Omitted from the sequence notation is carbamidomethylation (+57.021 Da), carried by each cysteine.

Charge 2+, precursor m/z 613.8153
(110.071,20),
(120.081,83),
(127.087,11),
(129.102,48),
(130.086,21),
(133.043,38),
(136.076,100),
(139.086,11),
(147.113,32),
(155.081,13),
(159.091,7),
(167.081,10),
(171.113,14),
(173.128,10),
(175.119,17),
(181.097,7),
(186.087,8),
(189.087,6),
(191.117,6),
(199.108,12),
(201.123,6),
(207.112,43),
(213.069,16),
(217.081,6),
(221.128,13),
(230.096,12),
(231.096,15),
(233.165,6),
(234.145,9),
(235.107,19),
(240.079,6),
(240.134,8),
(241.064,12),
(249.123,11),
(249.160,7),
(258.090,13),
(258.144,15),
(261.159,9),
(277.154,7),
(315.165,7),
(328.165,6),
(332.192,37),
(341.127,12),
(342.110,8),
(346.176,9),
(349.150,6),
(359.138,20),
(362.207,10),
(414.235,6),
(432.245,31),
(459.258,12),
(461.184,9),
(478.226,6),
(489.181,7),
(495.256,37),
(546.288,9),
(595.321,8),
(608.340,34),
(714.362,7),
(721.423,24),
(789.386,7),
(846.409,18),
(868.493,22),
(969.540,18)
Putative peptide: CPTFILYGQK
Probability correct: 0.99
Not ruled out: none in contention
Modified residues: only the fixed ones
Theoretical neutral mass: 1225.6165 Da
Error: -0.4 ppm
Intensity explained: 68%
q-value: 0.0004
Assigned peaks:
120.081 F immonium
129.102 y1-18
130.086 y1-17
133.043 a1
136.076 Y immonium
147.113 y1
171.113 int PT-28
181.097 int PT-18
186.087 int GQ
199.108 int PT
221.128 int TF-28
230.096 a2
233.165 int FI-28
240.079 b2-18
249.123 int TF
249.160 int LY-28
258.090 b2
258.144 y2-17
261.159 int FI
277.154 int LY
315.165 y3-17
328.165 int PTF-18
332.192 y3
341.127 b3-18
346.176 int PTF
349.150 int YGQ
359.138 b3
362.207 int TFI
459.258 int PTFI
478.226 y4-17
495.256 y4
608.340 y5
714.362 b6-18
721.423 y6
868.493 y7
969.540 y8

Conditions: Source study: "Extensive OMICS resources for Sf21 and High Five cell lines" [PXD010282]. The study covers Spodoptera frugiperda and Trichoplusia ni. Proteins were cut into peptides with trypsin. Peaks come from MaxQuant's processed lists, in which most multiply charged fragments are given as 1+.